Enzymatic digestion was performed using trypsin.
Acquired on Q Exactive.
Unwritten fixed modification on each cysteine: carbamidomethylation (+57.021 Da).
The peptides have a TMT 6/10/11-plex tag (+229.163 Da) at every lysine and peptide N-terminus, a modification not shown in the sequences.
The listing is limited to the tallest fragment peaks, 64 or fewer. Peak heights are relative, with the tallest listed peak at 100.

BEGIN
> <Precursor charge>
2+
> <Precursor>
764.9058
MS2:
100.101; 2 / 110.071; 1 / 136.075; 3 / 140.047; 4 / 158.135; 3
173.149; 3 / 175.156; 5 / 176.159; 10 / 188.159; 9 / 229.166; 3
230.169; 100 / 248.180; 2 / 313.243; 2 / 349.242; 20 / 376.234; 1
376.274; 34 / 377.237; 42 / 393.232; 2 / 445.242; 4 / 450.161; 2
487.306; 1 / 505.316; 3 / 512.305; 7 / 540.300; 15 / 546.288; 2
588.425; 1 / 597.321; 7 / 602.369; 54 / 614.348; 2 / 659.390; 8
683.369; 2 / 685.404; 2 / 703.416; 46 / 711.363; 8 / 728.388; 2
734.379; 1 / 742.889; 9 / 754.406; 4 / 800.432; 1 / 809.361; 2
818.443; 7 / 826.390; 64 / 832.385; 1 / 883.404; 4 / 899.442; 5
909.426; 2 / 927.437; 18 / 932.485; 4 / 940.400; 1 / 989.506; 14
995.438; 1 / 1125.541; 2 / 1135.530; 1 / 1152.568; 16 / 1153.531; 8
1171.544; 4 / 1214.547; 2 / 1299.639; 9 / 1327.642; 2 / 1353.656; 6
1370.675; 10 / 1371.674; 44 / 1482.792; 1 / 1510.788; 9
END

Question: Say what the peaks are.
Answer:
376.274	y1
505.316	y2
602.369	y3
703.416	y4
818.443	y5
932.485	y6
989.506	y7
1152.568	y8
377.237	b1
540.300	b2
597.321	b3
711.363	b4
826.390	b5
927.437	b6
1153.531	b8
487.306	y2-H2O
685.404	y4-H2O
800.432	y5-H2O
809.361	b5-NH3
909.426	b6-H2O
1135.530	b8-H2O
349.242	a1
512.305	a2
683.369	a4
899.442	a6
1125.541	a8
450.161	internal YGND
136.075	immonium Y
230.169	whole tag

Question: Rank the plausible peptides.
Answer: FYGNDTPEK
Conf.: 99%

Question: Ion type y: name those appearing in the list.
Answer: y1, y2, y3, y4, y5, y6, y7 and y8.

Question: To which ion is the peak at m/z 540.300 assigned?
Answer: The ion at m/z 540.300 is b2, corresponding to the first 2 residues (FY), charge 1+.

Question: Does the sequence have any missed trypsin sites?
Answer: The peptide contains none.